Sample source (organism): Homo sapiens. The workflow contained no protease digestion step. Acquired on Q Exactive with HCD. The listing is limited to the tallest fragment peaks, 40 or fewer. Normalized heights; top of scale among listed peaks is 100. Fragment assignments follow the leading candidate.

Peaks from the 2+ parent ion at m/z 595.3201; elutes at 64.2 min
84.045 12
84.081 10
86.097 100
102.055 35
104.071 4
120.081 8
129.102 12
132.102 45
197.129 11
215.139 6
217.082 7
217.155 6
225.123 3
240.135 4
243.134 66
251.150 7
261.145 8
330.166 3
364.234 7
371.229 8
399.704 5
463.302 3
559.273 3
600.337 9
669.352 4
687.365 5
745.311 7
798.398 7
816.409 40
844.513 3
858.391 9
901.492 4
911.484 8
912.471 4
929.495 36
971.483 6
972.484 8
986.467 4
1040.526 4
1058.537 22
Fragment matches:
  132.102 y1 +L
  261.145 y2 +E
  371.229 b3 +KEL
  600.337 b5 +TQ
  687.365 b6 +S
  816.409 b7 +E
  929.495 b8 +L
  1058.537 b9 +E
  243.134 y2-H2O
  240.135 b2-H2O
  669.352 b6-H2O
  798.398 b7-H2O
  399.704 b7-H2O++
  911.484 b8-H2O
  912.471 b8-NH3
  1040.526 b9-H2O
  197.129 int. LT-H2O
  215.139 int. LT
  217.082 int. SE
  330.166 int. SEL
  84.045 imm. E-H2O
  84.081 imm. K-NH3
  86.097 imm. L/I
  102.055 imm. E
Leading candidate: KELTQSELEL
Confidence in the match: 0.99
PTMs: none; Chemical formula: C51H88N12O20; Theoretical neutral mass: 1188.6238 Da; Error: +1.6 ppm; Source protein: Cyclin-D1-binding protein 1 (CCNDBP1, O95273); Species: Homo sapiens; Observed mass: 1188.626 Da